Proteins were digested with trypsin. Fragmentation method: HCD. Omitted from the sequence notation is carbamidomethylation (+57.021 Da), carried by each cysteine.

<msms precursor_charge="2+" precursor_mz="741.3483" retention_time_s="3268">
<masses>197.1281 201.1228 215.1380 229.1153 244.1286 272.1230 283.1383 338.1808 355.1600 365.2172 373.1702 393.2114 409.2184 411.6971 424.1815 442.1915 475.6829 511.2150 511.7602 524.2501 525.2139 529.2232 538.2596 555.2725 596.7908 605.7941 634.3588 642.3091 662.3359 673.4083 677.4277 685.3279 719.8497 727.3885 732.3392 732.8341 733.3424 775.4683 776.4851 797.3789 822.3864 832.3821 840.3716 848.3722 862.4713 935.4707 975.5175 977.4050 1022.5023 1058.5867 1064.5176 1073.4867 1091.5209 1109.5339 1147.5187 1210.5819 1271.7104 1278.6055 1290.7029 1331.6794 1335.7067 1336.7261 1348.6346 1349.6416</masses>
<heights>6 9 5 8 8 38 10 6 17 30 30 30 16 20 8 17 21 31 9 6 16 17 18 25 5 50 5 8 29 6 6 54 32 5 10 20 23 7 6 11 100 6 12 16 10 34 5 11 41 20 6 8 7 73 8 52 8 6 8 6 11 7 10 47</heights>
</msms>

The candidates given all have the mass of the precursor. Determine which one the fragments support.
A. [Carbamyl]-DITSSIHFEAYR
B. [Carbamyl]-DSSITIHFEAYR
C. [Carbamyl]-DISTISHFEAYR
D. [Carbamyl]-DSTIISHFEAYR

A, peptide [Carbamyl]-DITSSIHFEAYR. Matched ions (b and y): 18 for A, 10 for B, 14 for C and 11 for D.

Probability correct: 99%
Ions assigned: internal IT-18 = 197.1281, internal SI = 201.1228, internal IT = 215.1380, a2 = 244.1286, b2 = 272.1230, y2 = 338.1808, b3-18 = 355.1600, b3 = 373.1702, y3 = 409.2184, y6^2 = 411.6971, b4-18 = 442.1915, internal FEAY = 511.2150, y8^2 = 511.7602, b5-18 = 529.2232, y4 = 538.2596, y9^2 = 555.2725, y10-18^2 = 596.7908, y10^2 = 605.7941, b6-18 = 642.3091, y11^2 = 662.3359, y5 = 685.3279, precursor-17^2 = 732.8341, precursor-17^2 isotope = 733.3424, b7 = 797.3789, y6 = 822.3864, y7 = 935.4707, y8 = 1022.5023, b9 = 1073.4867, y9-18 = 1091.5209, y9 = 1109.5339, y10 = 1210.5819